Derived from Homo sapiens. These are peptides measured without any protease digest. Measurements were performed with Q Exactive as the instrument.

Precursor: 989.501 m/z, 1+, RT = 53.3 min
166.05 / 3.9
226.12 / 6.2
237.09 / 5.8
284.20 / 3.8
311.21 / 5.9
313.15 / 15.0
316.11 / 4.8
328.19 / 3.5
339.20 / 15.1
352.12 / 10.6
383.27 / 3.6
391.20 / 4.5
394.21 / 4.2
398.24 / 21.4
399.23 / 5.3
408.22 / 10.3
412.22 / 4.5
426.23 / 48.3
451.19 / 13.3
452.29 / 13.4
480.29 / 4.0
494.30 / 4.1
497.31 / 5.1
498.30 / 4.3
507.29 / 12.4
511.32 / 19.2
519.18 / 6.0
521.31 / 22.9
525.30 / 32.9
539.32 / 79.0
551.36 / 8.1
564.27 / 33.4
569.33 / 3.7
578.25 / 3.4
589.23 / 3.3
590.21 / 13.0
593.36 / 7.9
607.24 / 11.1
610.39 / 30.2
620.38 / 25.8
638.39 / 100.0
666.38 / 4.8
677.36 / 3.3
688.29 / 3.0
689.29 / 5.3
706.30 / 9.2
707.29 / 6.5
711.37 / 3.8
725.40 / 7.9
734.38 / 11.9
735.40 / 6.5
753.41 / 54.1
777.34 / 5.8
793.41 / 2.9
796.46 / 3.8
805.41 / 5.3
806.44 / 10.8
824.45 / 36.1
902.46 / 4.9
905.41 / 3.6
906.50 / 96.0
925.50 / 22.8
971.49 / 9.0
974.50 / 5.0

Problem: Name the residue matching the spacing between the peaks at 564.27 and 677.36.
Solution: The residue matching the gap of 113.09 is leucine or isoleucine (L/I), residue mass 113.08.

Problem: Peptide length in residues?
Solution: Peptide length = 10 residues.

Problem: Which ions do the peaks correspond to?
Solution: y1 (166.05), y2 (237.09), y3 (352.12), y4 (451.19), y5 (564.27), y6 (677.36), y7 (734.38), y8 (805.41), y9 (902.46), b4 (313.15), b5 (426.23), b6 (539.32), b7 (638.39), b8 (753.41), b9 (824.45), b5-18 (408.22), b6-18 (521.31), b7-18 (620.38), b8-18 (735.40), b9-18 (806.44), a5 (398.24), a6 (511.32), a7 (610.39), a9 (796.46), precursor-64 (925.50), precursor-18 (971.49), internal-PAG (226.12), internal-GIL (284.20), internal-LVD (328.19), internal-PAGI (339.20), internal-GILV (383.27), internal-LVDA (399.23), internal-PAGIL (452.29), internal-PAGILV (551.36)

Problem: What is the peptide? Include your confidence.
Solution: SPAGILVDAM(+15.99), very high

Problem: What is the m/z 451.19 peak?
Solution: m/z 451.19, ion y4, the last 4 residues (VDAM), charge 1+.